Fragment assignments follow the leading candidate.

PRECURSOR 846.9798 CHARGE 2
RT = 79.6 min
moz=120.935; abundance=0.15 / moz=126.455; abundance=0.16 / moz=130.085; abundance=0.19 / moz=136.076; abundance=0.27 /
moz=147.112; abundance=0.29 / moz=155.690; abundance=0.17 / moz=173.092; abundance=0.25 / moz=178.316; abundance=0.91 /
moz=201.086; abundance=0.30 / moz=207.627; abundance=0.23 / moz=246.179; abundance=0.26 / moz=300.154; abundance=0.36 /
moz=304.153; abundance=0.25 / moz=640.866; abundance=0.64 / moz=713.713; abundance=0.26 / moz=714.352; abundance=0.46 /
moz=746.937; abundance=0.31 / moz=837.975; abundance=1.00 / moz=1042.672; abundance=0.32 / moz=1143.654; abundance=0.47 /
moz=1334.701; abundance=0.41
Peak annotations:
- 147.112: y1
- 246.179: y2
- 1143.654: y10
- 640.866: y11++
- 746.937: y13++
- 201.086: b2
- 300.154: b3
- 1334.701: b12
- 130.085: y1-NH3
- 173.092: a2
- 837.975: p-H2O++
Best hit: EAVIHTNELLDVLVK
Certainty: 99%
Calculated monoisotopic mass: 1691.9458 Da | Mass error: -0.4 ppm | Observed mass: 1691.945 Da | Order not fixed by the main ion series: E1-A2, T6-V12

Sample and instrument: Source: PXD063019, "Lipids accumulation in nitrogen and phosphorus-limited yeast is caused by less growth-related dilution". Species listed for the study: Yarrowia lipolytica and Rhodotorula toruloides. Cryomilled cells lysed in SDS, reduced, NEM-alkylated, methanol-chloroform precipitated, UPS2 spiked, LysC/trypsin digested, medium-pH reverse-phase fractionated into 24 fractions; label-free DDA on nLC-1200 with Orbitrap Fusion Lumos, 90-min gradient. Sample conditions: strain: IFO0880; material: cells; method: label-free data-dependent acquisition, Orbitrap Fusion Lumos. Protease for the digest: trypsin. Precursors were fragmented using HCD.